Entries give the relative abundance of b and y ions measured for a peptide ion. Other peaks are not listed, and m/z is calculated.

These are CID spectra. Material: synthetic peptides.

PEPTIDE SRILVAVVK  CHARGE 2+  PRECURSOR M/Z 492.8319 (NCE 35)
    147.113 ... 13 y1
    244.140 ... 4 b2
    246.181 ... 25 y2
    258.181 ... 1 y5++
    285.192 ... 1 b5++
    314.723 ... 1 y6++
    320.711 ... 6 b6++
    345.250 ... 6 y3
    357.224 ... 1 b3
    370.245 ... 6 b7++
    371.265 ... 1 y7++
    416.287 ... 7 y4
    419.779 ... 2 b8++
    449.316 ... 2 y8++
    470.309 ... 7 b4
    515.355 ... 4 y5
    569.377 ... 11 b5
    628.439 ... 4 y6
    640.414 ... 37 b6
    739.482 ... 100 b7
    741.523 ... 11 y7
    838.551 ... 76 b8
    897.624 ... 1 y8

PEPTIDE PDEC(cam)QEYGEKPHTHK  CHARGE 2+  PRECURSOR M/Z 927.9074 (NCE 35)
    284.172 ... 4 y2
    342.130 ... 10 b3
    385.219 ... 12 y3
    467.249 ... 1 y8++
    502.160 ... 12 b4
    522.278 ... 10 y4
    613.302 ... 5 y10++
    619.331 ... 92 y5
    630.219 ... 15 b5
    667.272 ... 1 b11++
    677.331 ... 1 y11++
    735.801 ... 3 b12++
    747.426 ... 48 y6
    757.346 ... 26 y12++
    759.261 ... 36 b6
    786.325 ... 3 b13++
    821.868 ... 100 y13++
    854.855 ... 85 b14++
    876.469 ... 9 y7
    922.325 ... 1 b7
    933.490 ... 6 y8
    979.346 ... 5 b8
    1096.553 ... 52 y9
    1108.389 ... 41 b9
    1225.596 ... 18 y10
    1236.484 ... 43 b10
    1333.536 ... 3 b11
    1353.655 ... 4 y11
    1470.595 ... 13 b12
    1513.685 ... 3 y12
    1571.643 ... 14 b13
    1642.728 ... 1 y13
    1708.702 ... 2 b14

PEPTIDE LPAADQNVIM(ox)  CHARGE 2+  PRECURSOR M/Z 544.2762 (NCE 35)
    166.053 ... 84 y1
    211.144 ... 71 b2
    279.137 ... 100 y2
    282.181 ... 46 b3
    353.218 ... 8 b4
    378.206 ... 4 y3
    468.245 ... 8 b5
    492.249 ... 11 y4

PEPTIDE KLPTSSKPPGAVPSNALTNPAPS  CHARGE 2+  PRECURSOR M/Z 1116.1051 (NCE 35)
    339.239 ... 1 b3
    371.193 ... 3 y4
    440.287 ... 1 b4
    485.235 ... 2 y5
    527.319 ... 1 b5
    582.343 ... 1 b12++
    586.283 ... 2 y6
    614.351 ... 4 b6
    699.367 ... 2 y7
    731.407 ... 1 b15++
    742.446 ... 29 b7
    766.925 ... 1 b16++
    770.404 ... 1 y8
    809.433 ... 1 y17++
    823.467 ... 4 b17++
    839.499 ... 2 b8
    873.991 ... 4 b18++
    884.447 ... 1 y9
    896.465 ... 1 y19++
    931.013 ... 38 b19++
    936.551 ... 1 b9
    971.479 ... 1 y10
    979.539 ... 5 b20++
    993.573 ... 3 b10
    995.516 ... 22 y21++
    1015.057 ... 100 b21++
    1052.058 ... 5 y22++
    1063.584 ... 7 b22++
    1064.610 ... 9 b11
    1068.532 ... 33 y11
    1163.678 ... 46 b12
    1167.600 ... 4 y12
    1238.638 ... 1 y13
    1260.731 ... 2 b13
    1295.659 ... 2 y14
    1347.763 ... 1 b14
    1392.712 ... 3 y15
    1461.806 ... 3 b15
    1489.765 ... 42 y16
    1532.843 ... 3 b16
    1617.859 ... 3 y17
    1645.927 ... 7 b17
    1704.891 ... 2 y18
    1746.975 ... 7 b18
    1791.924 ... 1 y19
    1861.018 ... 11 b19
    1892.971 ... 1 y20
    1958.071 ... 1 b20
    1990.024 ... 1 y21

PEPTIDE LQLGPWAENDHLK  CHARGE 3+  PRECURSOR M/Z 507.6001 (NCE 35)
    147.113 ... 1 y1
    199.132 ... 1 y3++
    242.150 ... 11 b2
    256.645 ... 1 y4++
    260.197 ... 1 y2
    313.666 ... 1 y5++
    355.234 ... 3 b3
    378.188 ... 1 y6++
    397.256 ... 1 y3
    412.255 ... 1 b4
    413.706 ... 1 y7++
    512.283 ... 1 y4
    555.272 ... 5 y9++
    583.783 ... 21 y10++
    626.326 ... 1 y5
    631.302 ... 3 b11++
    640.325 ... 100 y11++
    687.844 ... 1 b12++
    704.354 ... 6 y12++
    755.368 ... 2 y6
    766.425 ... 1 b7
    826.405 ... 1 y7
    895.467 ... 1 b8
    1012.485 ... 1 y8
    1109.537 ... 1 y9
    1124.537 ... 1 b10
    1166.559 ... 1 y10

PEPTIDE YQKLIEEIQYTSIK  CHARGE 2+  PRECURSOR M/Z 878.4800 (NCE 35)
    260.197 ... 1 y2
    292.129 ... 12 b2
    347.229 ... 5 y3
    420.224 ... 10 b3
    448.277 ... 8 y4
    491.266 ... 1 y8++
    509.284 ... 1 b8++
    533.308 ... 46 b4
    573.314 ... 2 b9++
    611.340 ... 17 y5
    612.330 ... 6 y10++
    646.392 ... 20 b5
    705.369 ... 1 b11++
    732.919 ... 100 y12++
    739.398 ... 21 y6
    775.435 ... 18 b6
    796.948 ... 8 y13++
    805.427 ... 6 b13++
    852.483 ... 28 y7
    904.477 ... 12 b7
    981.525 ... 39 y8
    1017.562 ... 16 b8
    1110.568 ... 84 y9
    1145.620 ... 10 b9
    1223.652 ... 92 y10
    1308.683 ... 6 b10
    1336.736 ... 58 y11
    1409.731 ... 9 b11
    1464.831 ... 20 y12
    1496.763 ... 2 b12
    1592.889 ... 2 y13
    1609.847 ... 4 b13

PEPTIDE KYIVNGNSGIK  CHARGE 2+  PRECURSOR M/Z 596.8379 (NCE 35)
    260.197 ... 4 y2
    288.161 ... 5 y6++
    292.166 ... 14 b2
    317.218 ... 4 y3
    338.195 ... 3 b6++
    345.182 ... 5 y7++
    394.717 ... 5 y8++
    395.216 ... 4 b7++
    404.250 ... 7 y4
    405.250 ... 19 b3
    438.732 ... 3 b8++
    451.259 ... 12 y9++
    467.243 ... 12 b9++
    504.318 ... 32 b4
    518.293 ... 8 y5
    532.790 ... 23 y10++
    575.315 ... 77 y6
    618.361 ... 5 b5
    675.382 ... 7 b6
    689.358 ... 50 y7
    788.426 ... 82 y8
    789.425 ... 24 b7
    876.457 ... 4 b8
    901.510 ... 87 y9
    933.479 ... 9 b9
    1046.563 ... 54 b10
    1064.573 ... 100 y10

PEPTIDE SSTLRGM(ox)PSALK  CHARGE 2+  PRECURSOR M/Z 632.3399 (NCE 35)
    260.197 ... 26 y2
    276.119 ... 4 b3
    301.666 ... 2 b6++
    331.234 ... 15 y3
    360.191 ... 1 y7++
    375.184 ... 1 b7++
    389.203 ... 2 b4
    418.266 ... 5 y4
    423.711 ... 7 b8++
    438.242 ... 2 y8++
    467.227 ... 14 b9++
    494.784 ... 10 y9++
    502.745 ... 36 b10++
    515.319 ... 69 y5
    545.304 ... 50 b5
    545.308 ... 50 y10++
    559.287 ... 26 b11++
    602.326 ... 21 b6
    662.354 ... 6 y6
    719.376 ... 21 y7
    749.361 ... 71 b7
    846.414 ... 4 b8
    875.477 ... 4 y8
    933.446 ... 16 b9
    988.561 ... 4 y9
    1004.483 ... 82 b10
    1089.609 ... 7 y10
    1117.567 ... 100 b11
    1176.641 ... 1 y11

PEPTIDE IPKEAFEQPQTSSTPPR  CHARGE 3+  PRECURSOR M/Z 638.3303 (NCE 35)
    211.144 ... 1 b2
    270.163 ... 1 b5++
    272.172 ... 2 y2
    322.672 ... 1 y6++
    339.239 ... 4 b3
    369.224 ... 42 y3
    373.196 ... 1 y7++
    408.219 ... 1 b7++
    437.225 ... 1 y8++
    470.272 ... 31 y4
    472.248 ... 24 b8++
    485.751 ... 100 y9++
    520.774 ... 14 b9++
    539.319 ... 8 b5
    549.781 ... 9 y10++
    557.304 ... 31 y5
    584.803 ... 34 b10++
    614.302 ... 7 y11++
    644.336 ... 20 y6
    678.843 ... 14 b12++
    686.387 ... 9 b6
    687.836 ... 8 y12++
    722.359 ... 7 b13++
    723.355 ... 3 y13++
    745.384 ... 52 y7
    772.883 ... 21 b14++
    787.876 ... 4 y14++
    815.430 ... 17 b7
    851.923 ... 11 y15++
    873.442 ... 7 y8
    900.450 ... 11 y16++
    943.488 ... 86 b8
    970.495 ... 32 y9
    1098.554 ... 1 y10
    1168.600 ... 2 b10
    1269.647 ... 1 b11
    1356.679 ... 1 b12

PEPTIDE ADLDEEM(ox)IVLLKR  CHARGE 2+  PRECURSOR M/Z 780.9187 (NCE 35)
    300.155 ... 2 b3
    303.214 ... 10 y2
    371.271 ... 2 y6++
    415.182 ... 5 b4
    416.298 ... 20 y3
    509.310 ... 4 y8++
    529.382 ... 41 y4
    544.225 ... 13 b5
    573.831 ... 24 y9++
    628.450 ... 34 y5
    631.345 ... 22 y10++
    673.268 ... 62 b6
    687.887 ... 100 y11++
    741.535 ... 23 y6
    745.400 ... 13 y12++
    820.303 ... 5 b7
    888.570 ... 17 y7
    933.387 ... 7 b8
    1017.612 ... 19 y8
    1032.455 ... 10 b9
    1145.539 ... 7 b10
    1146.655 ... 14 y9
    1258.624 ... 6 b11
    1261.682 ... 9 y10
    1374.766 ... 1 y11
    1386.719 ... 1 b12

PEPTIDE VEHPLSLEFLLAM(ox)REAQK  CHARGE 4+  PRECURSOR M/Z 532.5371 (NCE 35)
    211.122 ... 4 y5+++
    229.118 ... 2 b2
    232.119 ... 1 b4++
    238.129 ... 1 y4++
    260.134 ... 3 y6+++
    275.171 ... 3 y2
    288.661 ... 3 b5++
    316.180 ... 2 y5++
    321.508 ... 1 y8+++
    332.177 ... 4 b6++
    346.208 ... 2 y3
    359.202 ... 6 y9+++
    366.177 ... 10 b3
    388.719 ... 10 b7++
    389.697 ... 3 y6++
    408.225 ... 20 y10+++
    425.216 ... 31 y7++
    453.240 ... 33 b8++
    463.230 ... 2 b4
    475.251 ... 3 y4
    481.758 ... 76 y8++
    488.934 ... 13 y12+++
    526.774 ... 1 b9++
    538.300 ... 11 y9++
    551.632 ... 3 b14+++
    576.314 ... 7 b5
    583.316 ... 13 b10++
    587.990 ... 15 y15+++
    594.647 ... 2 b15+++
    611.834 ... 100 y10++
    618.326 ... 3 b16+++
    631.352 ... 2 y5
    633.677 ... 19 y16+++
    639.858 ... 16 b11++
    661.012 ... 4 b17+++
    663.346 ... 11 b6
    675.377 ... 4 b12++
    676.356 ... 63 y11++
    676.691 ... 63 y17+++
    732.898 ... 9 y12++
    776.414 ... 24 y13++
    776.430 ... 24 b7
    778.388 ... 2 y6
    849.425 ... 1 y7
    881.482 ... 2 y15++
    891.466 ... 1 b15++
    905.473 ... 10 b8
    962.509 ... 1 y8
    1014.533 ... 1 y17++
    1052.541 ... 4 b9
    1165.625 ... 1 b10
    1278.709 ... 1 b11